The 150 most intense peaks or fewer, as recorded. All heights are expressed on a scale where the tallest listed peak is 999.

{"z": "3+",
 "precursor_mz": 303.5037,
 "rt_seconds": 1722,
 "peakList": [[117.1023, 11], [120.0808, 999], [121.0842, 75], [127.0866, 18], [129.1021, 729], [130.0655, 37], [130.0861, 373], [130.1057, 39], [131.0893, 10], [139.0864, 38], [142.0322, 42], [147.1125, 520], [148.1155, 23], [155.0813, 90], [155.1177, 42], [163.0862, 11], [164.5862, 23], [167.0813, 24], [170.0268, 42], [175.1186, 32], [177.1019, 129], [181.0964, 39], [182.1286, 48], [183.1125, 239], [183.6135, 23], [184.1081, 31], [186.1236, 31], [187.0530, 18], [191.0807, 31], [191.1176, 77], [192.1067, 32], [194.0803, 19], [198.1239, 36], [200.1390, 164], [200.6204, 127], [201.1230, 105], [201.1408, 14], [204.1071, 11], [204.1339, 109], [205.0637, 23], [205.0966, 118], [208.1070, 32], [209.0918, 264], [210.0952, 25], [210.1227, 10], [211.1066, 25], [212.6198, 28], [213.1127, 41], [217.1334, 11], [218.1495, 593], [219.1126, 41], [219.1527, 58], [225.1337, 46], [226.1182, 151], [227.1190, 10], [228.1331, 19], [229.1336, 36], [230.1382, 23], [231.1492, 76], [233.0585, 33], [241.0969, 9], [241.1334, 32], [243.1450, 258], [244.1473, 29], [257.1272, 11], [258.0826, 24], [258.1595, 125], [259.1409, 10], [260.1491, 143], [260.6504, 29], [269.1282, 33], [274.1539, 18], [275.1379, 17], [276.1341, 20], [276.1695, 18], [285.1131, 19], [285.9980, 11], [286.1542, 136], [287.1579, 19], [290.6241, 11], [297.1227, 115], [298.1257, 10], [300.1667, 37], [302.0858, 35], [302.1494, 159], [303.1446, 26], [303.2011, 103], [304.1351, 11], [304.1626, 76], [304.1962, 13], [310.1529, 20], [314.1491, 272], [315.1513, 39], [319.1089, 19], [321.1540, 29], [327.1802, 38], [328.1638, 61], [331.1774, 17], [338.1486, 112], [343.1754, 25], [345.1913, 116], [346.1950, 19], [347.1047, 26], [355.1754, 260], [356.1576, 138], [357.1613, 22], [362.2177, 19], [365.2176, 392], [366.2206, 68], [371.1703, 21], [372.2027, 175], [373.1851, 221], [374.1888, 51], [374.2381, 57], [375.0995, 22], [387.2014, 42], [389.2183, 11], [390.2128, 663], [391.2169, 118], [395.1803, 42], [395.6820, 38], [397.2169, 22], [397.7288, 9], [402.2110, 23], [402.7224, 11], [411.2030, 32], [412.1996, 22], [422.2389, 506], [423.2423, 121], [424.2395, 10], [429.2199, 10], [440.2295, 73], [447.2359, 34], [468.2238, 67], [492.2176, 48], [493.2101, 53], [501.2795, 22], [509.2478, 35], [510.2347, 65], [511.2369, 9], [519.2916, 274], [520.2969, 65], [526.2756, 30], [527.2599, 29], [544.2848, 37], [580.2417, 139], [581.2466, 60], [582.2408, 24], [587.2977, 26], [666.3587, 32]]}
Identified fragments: 147.1125 (y1), 218.1495 (y2), 365.2176 (y3), 183.1125 (y3++), 422.2389 (y4), 519.2916 (y5), 260.1491 (y5++), 666.3587 (y6), 397.7288 (y7++), 243.1450 (b2), 390.2128 (b3), 544.2848 (b5), 129.1021 (y1-H2O), 130.0861 (y1-NH3), 200.1390 (y2-H2O), 389.2183 (y7-NH3++), 225.1337 (b2-H2O), 226.1182 (b2-NH3), 372.2027 (b3-H2O), 373.1851 (b3-NH3), 526.2756 (b5-H2O), 527.2599 (b5-NH3), 362.2177 (a3), 127.0866 (internal-PG-CO), 155.0813 (internal-PG), 177.1019 (internal-GF-CO), 191.1176 (internal-FA-CO), 205.0966 (internal-GF), 219.1126 (internal-FA), 276.1341 (internal-GFA), 276.1695 (internal-KF), 302.1494 (internal-FPG), 120.0808 (Imm-F), 121.0842 (Imm-F M+1), 130.1057 (y1-H2O M+1), 131.0893 (y1-NH3 M+1), 148.1155 (y1 M+1), 183.6135 (y3++ M+1), 201.1408 (y2-H2O M+1), 219.1527 (y2 M+1), 227.1190 (b2-NH3 M+1), 244.1473 (b2 M+1), 260.6504 (y5++ M+1), 366.2206 (y3 M+1), 374.1888 (b3-NH3 M+1), 391.2169 (b3 M+1), 423.2423 (y4 M+1), 520.2969 (y5 M+1)
First choice: NKFPGFAK
Confidence in the match: 0.99
Modified residues: none
Precursor error: -2.5 ppm
Intensity explained: 63%
Source protein: Sorting nexin-9 (SNX9, Q9Y5X1)
Organism: Homo sapiens

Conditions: The sample analysed here came from Homo sapiens. Which fragmentation method? HCD.